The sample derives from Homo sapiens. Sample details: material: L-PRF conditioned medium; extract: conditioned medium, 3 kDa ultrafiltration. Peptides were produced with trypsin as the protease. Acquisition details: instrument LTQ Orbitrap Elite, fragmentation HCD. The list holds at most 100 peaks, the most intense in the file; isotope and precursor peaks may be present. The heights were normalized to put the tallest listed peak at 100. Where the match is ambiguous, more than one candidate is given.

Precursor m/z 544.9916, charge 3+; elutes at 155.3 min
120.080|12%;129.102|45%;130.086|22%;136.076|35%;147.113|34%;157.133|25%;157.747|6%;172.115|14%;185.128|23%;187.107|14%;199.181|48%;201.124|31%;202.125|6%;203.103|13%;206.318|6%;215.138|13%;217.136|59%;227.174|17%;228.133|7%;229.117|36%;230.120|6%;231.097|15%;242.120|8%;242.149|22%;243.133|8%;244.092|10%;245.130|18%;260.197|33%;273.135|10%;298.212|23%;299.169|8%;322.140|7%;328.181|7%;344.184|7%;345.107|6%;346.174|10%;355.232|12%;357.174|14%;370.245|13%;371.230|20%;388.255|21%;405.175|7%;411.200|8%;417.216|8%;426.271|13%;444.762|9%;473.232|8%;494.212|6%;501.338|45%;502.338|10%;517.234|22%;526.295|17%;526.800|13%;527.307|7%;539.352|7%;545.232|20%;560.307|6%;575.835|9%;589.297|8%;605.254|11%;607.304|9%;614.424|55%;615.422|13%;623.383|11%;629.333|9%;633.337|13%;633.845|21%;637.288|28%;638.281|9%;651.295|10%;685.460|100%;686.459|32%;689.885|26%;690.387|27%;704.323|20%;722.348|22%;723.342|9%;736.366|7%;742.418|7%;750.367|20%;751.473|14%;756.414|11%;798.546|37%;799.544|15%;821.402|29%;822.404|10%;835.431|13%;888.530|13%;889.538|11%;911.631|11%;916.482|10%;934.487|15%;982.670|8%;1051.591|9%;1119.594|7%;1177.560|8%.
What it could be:
1) VEATSYALLALLQLK - 0.99
Chemical formula: C76H129N17O22
Error: +1.9 ppm
Intensity explained: 44%
Backbone bonds with an ion: 10 of 14
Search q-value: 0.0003
Protein's organism: Homo sapiens
Precursor neutral mass: 1631.953 Da
Peptide ends: one end was not made by the enzyme
Fragment assignments:
129.102,y1-H2O
130.086,y1-NH3
136.076,immonium Y
147.113,y1
201.124,a2
202.125,a2 isotope
229.117,b2
230.120,b2 isotope
260.197,y2
298.212,internal ALL
322.140,internal SYA
355.232,internal LLQ
370.245,y3-H2O
371.230,y3-NH3
388.255,y3
426.271,internal ALLQ
501.338,y4
502.338,y4 isotope
614.424,y5
615.422,y5 isotope
651.295,b6
685.460,y6
686.459,y6 isotope
704.323,b7-H2O
798.546,y7
799.544,y7 isotope
835.431,b8
911.631,y8
982.670,y9